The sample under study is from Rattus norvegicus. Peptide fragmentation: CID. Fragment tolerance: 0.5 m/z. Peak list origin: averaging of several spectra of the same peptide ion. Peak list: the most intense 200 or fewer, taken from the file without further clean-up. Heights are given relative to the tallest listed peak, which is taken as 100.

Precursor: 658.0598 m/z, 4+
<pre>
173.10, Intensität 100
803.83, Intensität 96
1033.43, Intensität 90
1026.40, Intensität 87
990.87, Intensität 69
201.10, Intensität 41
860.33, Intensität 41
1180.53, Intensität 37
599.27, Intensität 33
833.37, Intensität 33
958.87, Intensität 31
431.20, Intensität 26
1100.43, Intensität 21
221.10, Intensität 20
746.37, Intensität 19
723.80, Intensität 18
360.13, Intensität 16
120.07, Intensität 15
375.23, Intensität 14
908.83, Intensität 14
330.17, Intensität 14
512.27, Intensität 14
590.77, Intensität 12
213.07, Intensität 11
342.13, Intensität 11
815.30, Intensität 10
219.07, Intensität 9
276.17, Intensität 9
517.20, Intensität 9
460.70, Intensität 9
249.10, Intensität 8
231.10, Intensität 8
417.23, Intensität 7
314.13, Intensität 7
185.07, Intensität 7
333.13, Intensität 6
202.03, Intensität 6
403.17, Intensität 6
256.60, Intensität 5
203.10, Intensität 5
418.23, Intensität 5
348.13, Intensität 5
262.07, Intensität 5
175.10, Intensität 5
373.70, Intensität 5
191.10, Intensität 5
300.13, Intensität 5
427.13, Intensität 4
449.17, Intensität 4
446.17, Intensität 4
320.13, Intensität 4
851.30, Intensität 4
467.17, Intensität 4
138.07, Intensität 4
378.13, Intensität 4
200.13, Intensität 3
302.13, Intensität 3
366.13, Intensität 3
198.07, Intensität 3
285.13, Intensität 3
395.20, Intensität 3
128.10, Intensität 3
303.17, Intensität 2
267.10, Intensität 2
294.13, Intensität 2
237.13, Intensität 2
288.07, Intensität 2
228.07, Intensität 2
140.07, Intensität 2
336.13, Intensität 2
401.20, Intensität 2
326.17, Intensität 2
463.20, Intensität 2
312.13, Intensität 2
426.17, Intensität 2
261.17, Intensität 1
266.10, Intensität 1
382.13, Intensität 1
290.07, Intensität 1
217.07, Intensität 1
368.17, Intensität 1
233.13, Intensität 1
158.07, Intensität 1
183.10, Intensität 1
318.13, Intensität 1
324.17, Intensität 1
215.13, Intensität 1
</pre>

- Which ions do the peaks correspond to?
  120.07 is Imm-F, 173.10 is a2, 175.10 is y1, 201.10 is b2, 256.60 is y4(2+), 276.17 is y2, 300.13 is y5(2+), 302.13 is a3, 330.17 is b3, 373.70 is y6(2+), 375.23 is y3, 403.17 is a4, 417.23 is y7(2+), 431.20 is b4, 460.70 is y8(2+), 512.27 is y4, 517.20 is y9(2+), 590.77 is y10(2+), 599.27 is y5, 723.80 is y12(2+), 746.37 is y6, 803.83 is y13(2+), 815.30 is y7-18, 833.37 is y7, 860.33 is y14(2+), 990.87 is y16(2+), 1026.40 is y17(2+), 1033.43 is y9, 1100.43 is y18(2+), 1180.53 is y10

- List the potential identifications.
  SIETFAM(+15.99)NIC(+57.02)EHFLSSFSHVTR (confidence 99%)

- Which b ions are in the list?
  b2, b3 and b4.

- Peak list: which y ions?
  y1, y2, y3, y4, y5, y6, y7, y8, y9, y10, y12, y13, y14, y16, y17 and y18.

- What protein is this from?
  Uricase (Uox, P09118), residues 86 to 107.

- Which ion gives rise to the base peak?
  You are looking at a2 at m/z 173.10, which corresponds to the first 2 residues (SI), charge 1+, minus CO.